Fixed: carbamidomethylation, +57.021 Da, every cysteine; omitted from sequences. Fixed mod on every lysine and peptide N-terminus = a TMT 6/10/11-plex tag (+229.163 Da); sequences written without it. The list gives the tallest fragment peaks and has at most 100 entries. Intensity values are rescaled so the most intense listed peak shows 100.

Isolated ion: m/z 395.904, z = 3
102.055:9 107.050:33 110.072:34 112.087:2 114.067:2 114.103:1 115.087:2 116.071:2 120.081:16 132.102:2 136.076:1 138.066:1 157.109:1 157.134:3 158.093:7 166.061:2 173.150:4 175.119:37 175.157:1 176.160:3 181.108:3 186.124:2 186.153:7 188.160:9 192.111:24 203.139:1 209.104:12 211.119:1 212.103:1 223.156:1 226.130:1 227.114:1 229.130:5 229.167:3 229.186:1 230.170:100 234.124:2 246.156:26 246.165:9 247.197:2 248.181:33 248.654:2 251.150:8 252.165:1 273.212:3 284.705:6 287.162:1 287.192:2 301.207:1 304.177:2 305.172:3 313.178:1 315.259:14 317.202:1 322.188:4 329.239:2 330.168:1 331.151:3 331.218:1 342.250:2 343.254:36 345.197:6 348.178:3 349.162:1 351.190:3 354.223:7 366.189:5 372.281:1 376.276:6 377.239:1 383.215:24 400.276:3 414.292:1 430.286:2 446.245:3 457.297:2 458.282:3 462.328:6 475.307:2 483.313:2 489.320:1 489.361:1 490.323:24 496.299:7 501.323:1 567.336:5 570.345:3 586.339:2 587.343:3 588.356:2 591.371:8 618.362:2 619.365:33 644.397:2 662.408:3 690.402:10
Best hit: LFEALHAR
Estimated confidence: high, 99%
Formula: C52[13C]4H89N14[15N]O13
Calculated mass: 1184.6869 Da
Share of listed intensity explained: 67%
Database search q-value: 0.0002
Residues whose order the peaks leave open: none
Peak labels: [(175.119, "y1"), (246.156, "y2"), (383.215, "y3"), (192.111, "y3²⁺"), (496.299, "y4"), (248.654, "y4²⁺"), (567.336, "y5"), (343.254, "b1"), (490.323, "b2"), (619.365, "b3"), (690.402, "b4"), (157.109, "y1-H2O"), (158.093, "y1-NH3"), (229.130, "y2-NH3"), (366.189, "y3-NH3"), (315.259, "a1"), (462.328, "a2"), (591.371, "a3"), (662.408, "a4"), (181.108, "internal HA-CO"), (209.104, "internal HA"), (223.156, "internal LH-CO"), (251.150, "internal LH"), (322.188, "internal ALH"), (102.055, "immonium E"), (110.072, "immonium H"), (112.087, "immonium R-NH3"), (120.081, "immonium F"), (230.170, "tag ion")]

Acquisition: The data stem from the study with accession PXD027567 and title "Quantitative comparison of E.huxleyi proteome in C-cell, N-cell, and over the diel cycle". Source species: Emiliania huxleyi. The proteins were cleaved with trypsin. Measured on Q Exactive HF (HCD).